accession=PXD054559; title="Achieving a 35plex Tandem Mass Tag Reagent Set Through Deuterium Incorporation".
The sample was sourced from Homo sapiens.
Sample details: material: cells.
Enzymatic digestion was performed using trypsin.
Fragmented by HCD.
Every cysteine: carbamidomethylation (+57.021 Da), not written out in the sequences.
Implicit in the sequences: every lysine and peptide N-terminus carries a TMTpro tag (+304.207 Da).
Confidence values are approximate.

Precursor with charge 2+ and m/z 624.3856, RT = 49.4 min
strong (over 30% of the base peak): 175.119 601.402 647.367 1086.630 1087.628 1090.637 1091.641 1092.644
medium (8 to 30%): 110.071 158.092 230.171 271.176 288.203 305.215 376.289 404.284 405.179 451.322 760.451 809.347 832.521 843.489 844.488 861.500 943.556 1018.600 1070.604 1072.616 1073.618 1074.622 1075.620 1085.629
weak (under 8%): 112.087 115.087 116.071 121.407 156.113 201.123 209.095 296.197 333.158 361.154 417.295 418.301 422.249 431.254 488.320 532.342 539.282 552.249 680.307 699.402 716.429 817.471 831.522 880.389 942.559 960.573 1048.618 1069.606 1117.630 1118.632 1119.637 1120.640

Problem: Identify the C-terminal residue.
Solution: Arginine, written R.

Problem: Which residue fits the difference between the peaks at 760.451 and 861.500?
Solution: The step is 101.049; threonine (T) has residue mass 101.048 and matches it.

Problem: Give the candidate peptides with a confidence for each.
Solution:
1) VGADITVLR (0.99)

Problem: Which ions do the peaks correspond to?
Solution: 112.087: imm. R-17 | 158.092: y(1)-17 | 175.119: y(1) | 271.176: y(2)-17 | 288.203: y(2) | 305.215: cleaved tag | 376.289: a(1) | 404.284: b(1) | 488.320: y(4) | 532.342: b(3) | 601.402: y(5) | 647.367: b(4) | 699.402: y(6)-17 | 716.429: y(6) | 760.451: b(5) | 843.489: b(6)-18 | 844.488: y(8) | 861.500: b(6) | 942.559: b(7)-18 | 960.573: b(7)

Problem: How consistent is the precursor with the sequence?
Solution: The calculated value is m/z 624.3858, and the resulting error is -0.3 ppm.

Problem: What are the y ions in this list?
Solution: y1, y2, y4, y5, y6 and y8.